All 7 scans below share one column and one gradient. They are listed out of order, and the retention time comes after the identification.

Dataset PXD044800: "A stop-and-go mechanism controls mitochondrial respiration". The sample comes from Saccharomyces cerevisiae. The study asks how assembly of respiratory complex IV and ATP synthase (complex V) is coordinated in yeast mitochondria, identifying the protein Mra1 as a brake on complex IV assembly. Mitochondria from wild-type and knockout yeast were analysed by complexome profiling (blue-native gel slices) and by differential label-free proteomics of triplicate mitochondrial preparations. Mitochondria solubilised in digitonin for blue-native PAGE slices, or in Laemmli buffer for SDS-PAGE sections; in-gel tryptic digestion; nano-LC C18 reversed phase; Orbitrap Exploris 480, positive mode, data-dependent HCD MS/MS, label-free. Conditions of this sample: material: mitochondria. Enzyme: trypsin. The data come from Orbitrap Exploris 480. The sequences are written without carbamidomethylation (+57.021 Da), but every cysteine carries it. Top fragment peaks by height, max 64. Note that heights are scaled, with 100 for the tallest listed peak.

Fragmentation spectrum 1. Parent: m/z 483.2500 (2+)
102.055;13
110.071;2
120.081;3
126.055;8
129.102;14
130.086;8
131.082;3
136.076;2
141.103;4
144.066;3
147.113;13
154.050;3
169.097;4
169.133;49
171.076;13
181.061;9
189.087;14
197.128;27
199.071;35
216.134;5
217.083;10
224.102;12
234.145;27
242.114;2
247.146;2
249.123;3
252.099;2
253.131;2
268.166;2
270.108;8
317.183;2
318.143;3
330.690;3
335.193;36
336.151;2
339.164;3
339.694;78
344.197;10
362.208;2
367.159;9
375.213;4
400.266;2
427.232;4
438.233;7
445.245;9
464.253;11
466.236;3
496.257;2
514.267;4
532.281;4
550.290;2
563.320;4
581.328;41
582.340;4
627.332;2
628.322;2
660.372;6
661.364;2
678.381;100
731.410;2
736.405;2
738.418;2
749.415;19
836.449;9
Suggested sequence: ESAPVFTSK
How sure: confident, 99%
Fragment annotation:
147.113: y1
234.145: y2
335.193: y3
581.328: y5
678.381: y6
339.694: y6++
749.415: y7
375.213: y7++
836.449: y8
217.083: b2
129.102: y1-H2O
130.086: y1-NH3
216.134: y2-H2O
317.183: y3-H2O
464.253: y4-H2O
563.320: y5-H2O
660.372: y6-H2O
330.690: y6-H2O++
731.410: y7-H2O
199.071: b2-H2O
270.108: b3-H2O
367.159: b4-H2O
102.055: a1
189.087: a2
141.103: internal AP-CO
169.097: internal AP
169.133: internal PV-CO
197.128: internal PV
247.146: internal VF
249.123: internal FT
268.166: internal APV
344.197: internal PVF
445.245: internal PVFT
120.081: immonium F
Eluted at 53.4 min

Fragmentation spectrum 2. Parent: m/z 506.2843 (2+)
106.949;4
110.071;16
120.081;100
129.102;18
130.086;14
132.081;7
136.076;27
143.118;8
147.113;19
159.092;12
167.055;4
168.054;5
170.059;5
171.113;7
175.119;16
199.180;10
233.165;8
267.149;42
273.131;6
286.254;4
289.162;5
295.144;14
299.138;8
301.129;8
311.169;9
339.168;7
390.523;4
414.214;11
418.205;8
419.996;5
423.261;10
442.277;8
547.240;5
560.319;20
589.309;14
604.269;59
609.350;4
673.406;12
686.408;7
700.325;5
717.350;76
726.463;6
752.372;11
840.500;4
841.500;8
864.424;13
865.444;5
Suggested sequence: (pyro)-QNIIHYIK
How sure: confident, 99%
Fragment annotation:
147.113: y1
423.261: y3
560.319: y4
673.406: y5
339.168: b3
589.309: b5
752.372: b6
129.102: y1-H2O
130.086: y1-NH3
311.169: a3
414.214: internal IHY
110.071: immonium H
136.076: immonium Y
Eluted at 92.6 min

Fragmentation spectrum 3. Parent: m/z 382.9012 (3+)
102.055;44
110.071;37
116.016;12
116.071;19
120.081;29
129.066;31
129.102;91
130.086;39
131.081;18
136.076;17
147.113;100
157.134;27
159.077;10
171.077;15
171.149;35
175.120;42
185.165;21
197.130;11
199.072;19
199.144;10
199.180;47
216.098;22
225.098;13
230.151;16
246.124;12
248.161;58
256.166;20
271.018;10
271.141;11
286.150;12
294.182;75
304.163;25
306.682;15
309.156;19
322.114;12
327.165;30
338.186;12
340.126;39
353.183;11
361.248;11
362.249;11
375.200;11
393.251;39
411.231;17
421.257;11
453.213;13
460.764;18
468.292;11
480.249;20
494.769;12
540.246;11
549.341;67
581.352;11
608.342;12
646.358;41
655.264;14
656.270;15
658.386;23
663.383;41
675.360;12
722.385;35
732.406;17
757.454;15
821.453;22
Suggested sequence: LIVVNKSM(ox)VK
How sure: confident, 99%
Fragment annotation:
147.113: y1
480.249: y4
608.342: y5
722.385: y6
821.453: y7
411.231: y7++
460.764: y8++
129.102: y1-H2O
130.086: y1-NH3
658.386: y6-CH4SO
353.183: y6-NH3++
757.454: y7-CH4SO
199.180: a2
Eluted at 50.2 min

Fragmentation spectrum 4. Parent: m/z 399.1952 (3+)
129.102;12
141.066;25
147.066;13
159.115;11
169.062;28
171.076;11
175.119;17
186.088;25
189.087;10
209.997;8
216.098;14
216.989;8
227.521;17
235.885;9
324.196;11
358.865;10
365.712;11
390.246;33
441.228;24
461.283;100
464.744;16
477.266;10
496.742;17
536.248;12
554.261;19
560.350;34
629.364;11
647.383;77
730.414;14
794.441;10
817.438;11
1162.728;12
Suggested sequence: ANESM(ox)SVASKR
How sure: confident, 99%
Fragment annotation:
175.119: y1
390.246: y3
461.283: y4
560.350: y5
647.383: y6
324.196: y6++
441.228: y8++
186.088: b2
496.742: y9-H2O++
554.261: y10-NH3++
169.062: b2-NH3
Eluted at 17.6 min

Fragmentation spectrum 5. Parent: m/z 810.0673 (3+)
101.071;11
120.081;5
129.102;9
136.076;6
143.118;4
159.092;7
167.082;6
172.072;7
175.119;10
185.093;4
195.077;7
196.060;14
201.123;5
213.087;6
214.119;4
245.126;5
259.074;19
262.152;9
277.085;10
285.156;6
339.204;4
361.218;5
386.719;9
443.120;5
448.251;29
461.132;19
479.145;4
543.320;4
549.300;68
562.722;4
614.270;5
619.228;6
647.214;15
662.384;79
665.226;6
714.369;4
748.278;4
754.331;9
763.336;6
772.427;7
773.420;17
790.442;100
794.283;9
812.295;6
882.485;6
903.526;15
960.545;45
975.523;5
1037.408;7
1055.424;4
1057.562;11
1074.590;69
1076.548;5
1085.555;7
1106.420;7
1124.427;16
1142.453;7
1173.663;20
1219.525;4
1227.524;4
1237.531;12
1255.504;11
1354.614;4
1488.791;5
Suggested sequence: EM(ox)SDWFKDSLVNGLQLTSVSR
How sure: confident, 99%
Fragment annotation:
175.119: y1
262.152: y2
361.218: y3
448.251: y4
549.300: y5
662.384: y6
790.442: y7
903.526: y8
960.545: y9
1074.590: y10
1173.663: y11
1488.791: y14
882.485: y16++
975.523: y17++
1076.548: y19++
277.085: b2
479.145: b4
665.226: b5
812.295: b6
1055.424: b8
1142.453: b9
1354.614: b11
763.336: b13++
245.126: y2-NH3
772.427: y7-H2O
773.420: y7-NH3
386.719: y7-H2O++
1057.562: y10-NH3
213.087: b2-CH4SO
259.074: b2-H2O
461.132: b4-H2O
647.214: b5-H2O
794.283: b6-H2O
1037.408: b8-H2O
1124.427: b9-H2O
562.722: b9-H2O++
1237.531: b10-H2O
754.331: b13-H2O++
172.072: internal NG
201.123: internal SL
214.119: internal VN
285.156: internal NGL
101.071: immonium Q
120.081: immonium F
159.092: immonium W
Eluted at 137.4 min

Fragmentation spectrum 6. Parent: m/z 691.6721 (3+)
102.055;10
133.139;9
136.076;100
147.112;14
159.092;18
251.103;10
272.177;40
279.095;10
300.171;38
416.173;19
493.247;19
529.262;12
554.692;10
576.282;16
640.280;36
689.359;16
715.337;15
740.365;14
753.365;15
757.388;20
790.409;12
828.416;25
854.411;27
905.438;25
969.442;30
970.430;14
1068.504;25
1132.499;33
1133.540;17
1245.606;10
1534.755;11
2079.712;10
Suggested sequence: WLISQEAIYDTIM(ox)NMTK
How sure: fairly confident, 90%
Competing matches: WLISQEAIYDTIMNM(ox)TK [doubtful, 5%]
Localization is not certain.
Fragment annotation for the leading candidate:
147.112: y1
493.247: y4
640.280: y5
753.365: y6
854.411: y7
969.442: y8
1132.499: y9
1245.606: y10
300.171: b2
757.388: b6
828.416: b7
576.282: y5-CH4SO
790.409: y7-CH4SO
905.438: y8-CH4SO
1068.504: y9-CH4SO
740.365: b6-NH3
272.177: a2
102.055: immonium E
136.076: immonium Y
159.092: immonium W
Eluted at 153.9 min

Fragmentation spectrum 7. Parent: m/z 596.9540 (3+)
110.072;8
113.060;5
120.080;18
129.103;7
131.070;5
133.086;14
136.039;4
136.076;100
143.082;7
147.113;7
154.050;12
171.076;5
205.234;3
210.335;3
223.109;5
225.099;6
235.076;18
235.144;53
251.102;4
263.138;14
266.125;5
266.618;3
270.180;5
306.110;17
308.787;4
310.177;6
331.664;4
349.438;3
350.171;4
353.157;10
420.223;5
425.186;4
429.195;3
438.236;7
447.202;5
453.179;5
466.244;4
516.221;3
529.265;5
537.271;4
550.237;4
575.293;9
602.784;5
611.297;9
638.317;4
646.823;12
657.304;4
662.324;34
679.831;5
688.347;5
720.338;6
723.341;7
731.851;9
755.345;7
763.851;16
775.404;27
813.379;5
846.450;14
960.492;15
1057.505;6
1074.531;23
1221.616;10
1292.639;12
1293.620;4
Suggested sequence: VYSM(ox)AFNNALSHQYK
How sure: fairly confident, 90%
Fragment annotation:
147.113: y1
310.177: y2
438.236: y3
575.293: y4
662.324: y5
331.664: y5++
775.404: y6
846.450: y7
960.492: y8
1074.531: y9
1221.616: y10
611.297: y10++
1292.639: y11
646.823: y11++
720.338: y12++
763.851: y13++
263.138: b2
350.171: b3
129.103: y1-H2O
420.223: y3-H2O
1057.505: y9-NH3
529.265: y9-NH3++
602.784: y10-NH3++
638.317: y11-NH3++
755.345: y13-NH3++
550.237: b5-H2O
235.144: a2
223.109: internal YS-CO
225.099: internal SH
235.076: internal SM(ox)
251.102: internal YS
266.125: internal HQ
306.110: internal SM(ox)A
353.157: internal SHQ
447.202: internal AFNN
453.179: internal SM(ox)AF
466.244: internal LSHQ
516.221: internal SHQY
110.072: immonium H
120.080: immonium F
136.076: immonium Y
Eluted at 82.9 min